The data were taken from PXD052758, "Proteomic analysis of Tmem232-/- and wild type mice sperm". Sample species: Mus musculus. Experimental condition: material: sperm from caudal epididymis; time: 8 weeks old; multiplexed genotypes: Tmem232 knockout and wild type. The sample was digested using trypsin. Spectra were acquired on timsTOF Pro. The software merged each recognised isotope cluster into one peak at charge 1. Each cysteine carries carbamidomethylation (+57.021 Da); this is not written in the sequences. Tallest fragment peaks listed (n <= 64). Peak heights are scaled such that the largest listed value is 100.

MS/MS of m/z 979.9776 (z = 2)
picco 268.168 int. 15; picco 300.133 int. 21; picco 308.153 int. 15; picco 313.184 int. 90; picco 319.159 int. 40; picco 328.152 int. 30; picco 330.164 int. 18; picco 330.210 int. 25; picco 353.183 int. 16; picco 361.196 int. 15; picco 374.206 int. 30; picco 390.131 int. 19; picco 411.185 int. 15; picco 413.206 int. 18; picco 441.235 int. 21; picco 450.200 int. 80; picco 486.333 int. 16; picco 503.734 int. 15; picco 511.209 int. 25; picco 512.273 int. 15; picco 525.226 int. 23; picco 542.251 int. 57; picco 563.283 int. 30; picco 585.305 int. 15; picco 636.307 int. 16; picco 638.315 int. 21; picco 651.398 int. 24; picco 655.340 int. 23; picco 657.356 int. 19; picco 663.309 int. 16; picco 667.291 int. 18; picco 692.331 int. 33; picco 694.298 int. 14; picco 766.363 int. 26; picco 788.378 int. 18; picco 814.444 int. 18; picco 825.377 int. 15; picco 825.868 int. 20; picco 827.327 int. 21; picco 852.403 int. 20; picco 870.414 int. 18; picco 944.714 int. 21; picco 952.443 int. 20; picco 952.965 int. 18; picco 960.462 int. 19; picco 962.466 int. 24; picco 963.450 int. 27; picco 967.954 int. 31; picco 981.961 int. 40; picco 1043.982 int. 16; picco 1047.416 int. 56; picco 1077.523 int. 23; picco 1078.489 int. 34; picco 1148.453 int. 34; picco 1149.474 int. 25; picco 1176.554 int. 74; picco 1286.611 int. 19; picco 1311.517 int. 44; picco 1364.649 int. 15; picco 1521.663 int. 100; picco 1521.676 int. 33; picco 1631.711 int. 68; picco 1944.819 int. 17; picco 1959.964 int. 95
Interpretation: unknown